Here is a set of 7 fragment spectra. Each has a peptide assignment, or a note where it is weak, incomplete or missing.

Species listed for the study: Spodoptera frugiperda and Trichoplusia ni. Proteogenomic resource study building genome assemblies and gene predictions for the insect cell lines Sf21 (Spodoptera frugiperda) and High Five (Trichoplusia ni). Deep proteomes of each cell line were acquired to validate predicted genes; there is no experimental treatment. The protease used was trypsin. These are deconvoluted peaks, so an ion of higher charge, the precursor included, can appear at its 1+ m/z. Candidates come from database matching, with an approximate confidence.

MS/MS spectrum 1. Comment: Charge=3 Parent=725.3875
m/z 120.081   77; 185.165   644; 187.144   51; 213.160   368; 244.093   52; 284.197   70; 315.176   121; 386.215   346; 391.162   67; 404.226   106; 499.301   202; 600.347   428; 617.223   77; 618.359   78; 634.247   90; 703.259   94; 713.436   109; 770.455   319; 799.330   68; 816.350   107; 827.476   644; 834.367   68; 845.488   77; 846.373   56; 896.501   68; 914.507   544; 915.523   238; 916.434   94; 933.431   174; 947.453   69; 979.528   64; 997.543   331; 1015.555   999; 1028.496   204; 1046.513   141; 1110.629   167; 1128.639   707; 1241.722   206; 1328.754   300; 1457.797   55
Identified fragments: nothing assigned
Potential peptides: unidentified

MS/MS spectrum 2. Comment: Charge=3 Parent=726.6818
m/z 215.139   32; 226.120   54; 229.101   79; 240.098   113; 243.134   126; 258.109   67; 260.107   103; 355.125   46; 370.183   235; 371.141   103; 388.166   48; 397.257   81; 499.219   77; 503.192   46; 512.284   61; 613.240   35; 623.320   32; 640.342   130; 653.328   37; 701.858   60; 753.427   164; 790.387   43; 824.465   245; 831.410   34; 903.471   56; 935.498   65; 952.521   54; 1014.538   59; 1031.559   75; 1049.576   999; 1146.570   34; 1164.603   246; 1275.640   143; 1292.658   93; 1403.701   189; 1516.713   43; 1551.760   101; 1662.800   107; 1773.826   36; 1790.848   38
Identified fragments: 397.26 y3 +HLK; 512.28 y4 +D; 640.34 y5 +Q; 753.43 y6 +L; 824.47 y7 +A; 952.52 y8 +Q; 1049.58 y9 +P; 1164.60 y10 +D; 1292.66 y11 +Q; 1551.76 y13 +MQ; 370.18 b3 +C[+39.9949]IL; 499.22 b4 +E; 623.32 y5-NH3; 935.50 y8-NH3; 1031.56 y9-H2O; 1275.64 y11-NH3; 1403.70 y12-NH3; 701.86 y12-H2O(2+); 1662.80 y14-NH3; 831.41 y14-H2O(2+); 1790.85 y15-H2O; 229.10 a2; 215.14 internal LE-CO; 226.12 internal PQ; 240.10 internal EQ-H2O; 243.13 internal LE; 258.11 internal EQ; 260.11 internal QM; 388.17 internal QMQ; 503.19 internal MQQD; 653.33 internal PQALQD
Potential peptides:
* C[+39.9949]ILEQMQQDPQALQDHLK - moderate, 70%
* other - very low, 30%

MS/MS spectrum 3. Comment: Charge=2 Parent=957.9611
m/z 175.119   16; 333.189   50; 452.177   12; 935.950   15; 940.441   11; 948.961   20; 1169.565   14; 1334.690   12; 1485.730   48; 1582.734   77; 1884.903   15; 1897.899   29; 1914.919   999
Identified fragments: 175.12 y1 +R; 333.19 y3 +SA; 1334.69 y13; 452.18 b4; 1582.73 b15; 948.96 prec-H2O(2+); 1914.92 prec
Potential peptides:
* SLNDEAVGVALTQFDSAR plus a sodium ion in place of a proton (+21.982 Da), site not determined - low, 40%
* other - low, 60%

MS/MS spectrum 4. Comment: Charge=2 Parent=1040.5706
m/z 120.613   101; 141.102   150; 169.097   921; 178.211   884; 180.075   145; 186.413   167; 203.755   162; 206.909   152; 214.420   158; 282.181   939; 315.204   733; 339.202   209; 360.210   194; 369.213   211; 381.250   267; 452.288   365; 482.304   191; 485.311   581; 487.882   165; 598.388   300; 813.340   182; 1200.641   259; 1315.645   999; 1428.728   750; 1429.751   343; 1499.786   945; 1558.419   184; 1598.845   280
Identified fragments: 315.20 y3 +PAK; 485.31 y5 +GL; 598.39 y6 +I; 1200.64 y11; 1315.65 y12 +N[+0.9840]; 1428.73 y13 +L; 1499.79 y14 +A; 1598.85 y15 +V; 369.21 b4; 482.30 b5 +I; 141.10 internal PA-CO; 169.10 internal PA; 282.18 internal PAI; 339.20 internal GLPA; 381.25 internal PAIV; 452.29 internal PAIVA
Potential peptides:
* VTPAIVALN[+0.9840]GTEWEIGLPAK - high, 90%

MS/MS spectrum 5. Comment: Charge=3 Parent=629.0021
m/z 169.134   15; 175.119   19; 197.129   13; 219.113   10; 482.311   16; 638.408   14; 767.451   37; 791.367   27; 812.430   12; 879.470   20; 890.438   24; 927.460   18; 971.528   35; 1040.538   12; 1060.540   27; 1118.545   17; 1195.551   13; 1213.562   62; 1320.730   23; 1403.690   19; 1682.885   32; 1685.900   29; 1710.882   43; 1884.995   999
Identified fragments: 175.12 y1 +R; 482.31 y4 +PPL; 638.41 y5 +R; 767.45 y6 +E; 1320.73 y11; 791.37 b7; 890.44 b8 +V; 1118.55 b10 +VE; 1403.69 b12 +ER; 1710.88 b15 +PPL; 879.47 y7-NH3; 1685.90 y14-NH3; 1682.89 a15; 1885.00 prec
Potential peptides:
* [+27.9949]-GPPREPEVVEERPPLR - very low, 35%
* other - moderate, 65%

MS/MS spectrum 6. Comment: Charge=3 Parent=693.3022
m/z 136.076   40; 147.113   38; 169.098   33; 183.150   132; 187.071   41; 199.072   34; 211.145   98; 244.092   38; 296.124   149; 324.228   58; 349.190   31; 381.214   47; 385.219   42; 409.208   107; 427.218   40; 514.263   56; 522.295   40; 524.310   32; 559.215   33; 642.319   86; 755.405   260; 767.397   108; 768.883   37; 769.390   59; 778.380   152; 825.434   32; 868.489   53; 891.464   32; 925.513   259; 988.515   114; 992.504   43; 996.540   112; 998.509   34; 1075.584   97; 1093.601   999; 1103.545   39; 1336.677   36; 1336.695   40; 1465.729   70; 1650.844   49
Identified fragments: 147.11 y1 +K; 349.19 y3 +AM; 778.38 y7; 891.46 y8 +I; 988.52 y9 +P; 1103.55 y10 +D; 559.22 b5-H2O; 136.08 immonium Y
Potential peptides:
* EADNFSYM[+15.9949]DPIDQSVAMK selected as M+1 - high, 90%

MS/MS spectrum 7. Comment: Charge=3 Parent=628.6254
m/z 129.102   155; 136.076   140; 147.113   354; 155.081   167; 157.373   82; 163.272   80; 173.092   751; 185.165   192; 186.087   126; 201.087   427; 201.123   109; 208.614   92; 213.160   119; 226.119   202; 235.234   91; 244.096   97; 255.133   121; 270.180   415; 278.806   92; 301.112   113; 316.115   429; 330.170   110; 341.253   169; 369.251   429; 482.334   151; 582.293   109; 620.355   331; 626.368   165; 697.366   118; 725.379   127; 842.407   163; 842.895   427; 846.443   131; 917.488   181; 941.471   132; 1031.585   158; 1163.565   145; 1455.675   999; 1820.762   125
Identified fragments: 147.11 y1 +K; 725.38 y6; 1163.57 y10; 582.29 y10(2+); 1455.68 y12 +YE; 842.41 y14(2+) +DL; 201.09 b2 +AE; 316.12 b3 +D; 129.10 y1-H2O; 173.09 a2; 136.08 immonium Y
Potential peptides:
* AEDLYEN[+0.9840]HSVYSSQIK - moderate, 70%
* other - very low, 30%